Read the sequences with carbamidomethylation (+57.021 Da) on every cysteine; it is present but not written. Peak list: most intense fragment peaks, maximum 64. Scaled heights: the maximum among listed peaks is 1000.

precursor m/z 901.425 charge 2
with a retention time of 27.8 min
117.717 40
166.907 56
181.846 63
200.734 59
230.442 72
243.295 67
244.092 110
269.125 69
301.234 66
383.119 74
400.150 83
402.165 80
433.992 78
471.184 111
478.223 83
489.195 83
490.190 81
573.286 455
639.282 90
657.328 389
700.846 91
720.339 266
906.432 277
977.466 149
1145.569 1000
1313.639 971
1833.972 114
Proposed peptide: GDAASSPAPAASVGSSQ[Deamidated]GGAR
Probability correct: 0.90
Alternative assignments: none in contention
Molecular formula: C71H116N24O31; Calculated monoisotopic mass: 1800.8238 Da; Explained intensity: 80%; Species: Homo sapiens; Neutral mass: 1800.835 Da; Order not fixed by the main ion series: G1-A3, A4-S5, P7-A8, P9-A10, S12-V13, G14-R21
Labelled peaks: 244.092 [b3], 402.165 [b5], 471.184 [b6-H2O], 489.195 [b6], 573.286 [y13++], 639.282 [b8-H2O], 657.328 [y15++], 700.846 [y16++], 720.339 [y8], 906.432 [y10], 977.466 [y11], 1145.569 [y13], 1313.639 [y15]

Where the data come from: The sample is from Homo sapiens. Protein cleavage by trypsin. These are HCD spectra.